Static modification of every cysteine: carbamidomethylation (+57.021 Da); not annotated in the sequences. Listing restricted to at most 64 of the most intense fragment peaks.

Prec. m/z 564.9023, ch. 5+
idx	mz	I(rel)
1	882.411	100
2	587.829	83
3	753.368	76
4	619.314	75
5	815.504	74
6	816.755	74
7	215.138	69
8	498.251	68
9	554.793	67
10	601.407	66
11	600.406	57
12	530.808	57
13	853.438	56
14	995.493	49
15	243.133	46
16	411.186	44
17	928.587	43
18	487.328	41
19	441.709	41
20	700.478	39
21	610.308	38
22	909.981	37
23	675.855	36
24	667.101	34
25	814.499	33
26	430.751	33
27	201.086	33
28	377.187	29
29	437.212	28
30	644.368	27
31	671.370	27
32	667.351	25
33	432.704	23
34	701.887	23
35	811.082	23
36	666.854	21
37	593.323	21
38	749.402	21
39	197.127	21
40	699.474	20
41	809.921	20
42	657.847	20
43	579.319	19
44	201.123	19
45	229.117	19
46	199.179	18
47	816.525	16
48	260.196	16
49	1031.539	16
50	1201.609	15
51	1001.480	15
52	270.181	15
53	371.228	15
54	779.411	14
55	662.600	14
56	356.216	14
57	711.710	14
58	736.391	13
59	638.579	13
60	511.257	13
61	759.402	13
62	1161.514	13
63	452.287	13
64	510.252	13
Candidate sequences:
1. GVITVKDGKTLNDELEIIEGMKFDR: strong, 90%
Modified residues: none
Molecular formula: C123H206N32O41S
Error: +0.4 ppm
Matched intensity: 35%
Bond coverage: 10 of 24
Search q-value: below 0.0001
Order not fixed by the main ion series: G1-I3, V5-D13, G20-K22, F23-R25
Peaks accounted for: y7 = 882.411 | y6 = 753.368 | y10²⁺ = 619.314 | y8²⁺ = 498.251 | y9²⁺ = 554.793 | y8 = 995.493 | y7²⁺ = 441.709 | y10-H2O²⁺ = 610.308 | y11²⁺ = 675.855 | y6²⁺ = 377.187 | y3 = 437.212 | b13²⁺ = 671.370 | y11-H2O²⁺ isotope = 667.351 | y7-H2O²⁺ = 432.704 | y11-H2O²⁺ = 666.854 | b3 = 270.181 | b4 = 371.228 | internal-LEI = 356.216 | b5-H2O = 452.287

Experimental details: Organisms in this study: Homo sapiens and Mus musculus. Proteins were subjected to digestion with trypsin. Acquisition was done on Q Exactive.